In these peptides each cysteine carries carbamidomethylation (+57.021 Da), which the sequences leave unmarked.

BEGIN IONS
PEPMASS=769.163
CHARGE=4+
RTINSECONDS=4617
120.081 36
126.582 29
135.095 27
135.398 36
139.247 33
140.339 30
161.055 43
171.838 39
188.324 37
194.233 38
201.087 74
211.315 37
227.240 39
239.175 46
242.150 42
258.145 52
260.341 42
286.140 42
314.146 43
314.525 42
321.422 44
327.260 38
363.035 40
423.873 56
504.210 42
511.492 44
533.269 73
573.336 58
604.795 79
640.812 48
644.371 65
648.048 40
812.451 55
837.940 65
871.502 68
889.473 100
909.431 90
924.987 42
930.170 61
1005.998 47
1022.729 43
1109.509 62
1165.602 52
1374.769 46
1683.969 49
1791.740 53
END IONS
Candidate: DGISALQMDIKIEGITKEIM[Oxidation]QVALNQAK
Confidence: 0.35
Other contenders: DGISALQM[Oxidation]DIKIEGITKEIMQVALNQAK [0.25]
The doubt is over which residue is modified.
Observed mass: 3072.623 Da
Interpreted peaks for the first candidate: a3+ at 258.145, b3+ at 286.140, y5+ at 573.336, y6+ at 644.371, y8+ at 871.502, y25+++ at 930.170

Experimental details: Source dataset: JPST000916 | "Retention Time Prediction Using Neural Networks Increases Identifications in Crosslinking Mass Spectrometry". Sampled organism(s): Escherichia coli. The sample: material: Fanconi anaemia monoubiquitin ligase complex; extract: SCX fractionation; fraction: SCX 25 to 28. Proteins were proteolysed with trypsin. These spectra were measured on Q Exactive.